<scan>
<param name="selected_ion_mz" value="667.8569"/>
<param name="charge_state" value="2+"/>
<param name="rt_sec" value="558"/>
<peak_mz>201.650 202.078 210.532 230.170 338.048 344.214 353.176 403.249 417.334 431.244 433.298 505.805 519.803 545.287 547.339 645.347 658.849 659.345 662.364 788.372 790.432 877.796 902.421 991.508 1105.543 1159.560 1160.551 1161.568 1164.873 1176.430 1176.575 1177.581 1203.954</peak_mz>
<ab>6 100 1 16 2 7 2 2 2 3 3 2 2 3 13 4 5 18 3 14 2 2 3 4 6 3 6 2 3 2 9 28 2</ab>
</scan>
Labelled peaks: 433.298 [y2]; 547.339 [y3]; 662.364 [y4]; 790.432 [y5]; 991.508 [y7]; 344.214 [b1]; 431.244 [b2]; 545.287 [b3]; 788.372 [b5]; 902.421 [b6]; 645.347 [y4-NH3]; 403.249 [a2]; 658.849 [precursor-H2O++]; 659.345 [precursor-NH3++]; 230.170 [whole tag]
Putative IDs: {"[TMT6plex]-NSNQDNGK[TMT6plex]": "99%"}
Modified residues: a TMT 6/10/11-plex tag on the N-terminus and a TMT 6/10/11-plex tag on K8; Elemental formula: C48[13C]8H93N15[15N]2O20; Mass error: +0.0 ppm; Share of listed intensity explained: 36%; Bonds covered: 6 of 7; Protein match: Tricorn protease homolog (EU348_13715, A0A411DP80); Residues: 609-616; Order not fixed by the main ion series: G7-K8

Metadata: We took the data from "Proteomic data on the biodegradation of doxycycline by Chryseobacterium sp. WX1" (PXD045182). Derived from Chryseobacterium sp. P567. Conditions of this sample: strain: WX1; material: cells; time: 24 h; medium: doxycycline degradation medium. Protein cleavage by trypsin. The measurements used Orbitrap Exploris 480 as the mass spectrometer and HCD for fragmentation.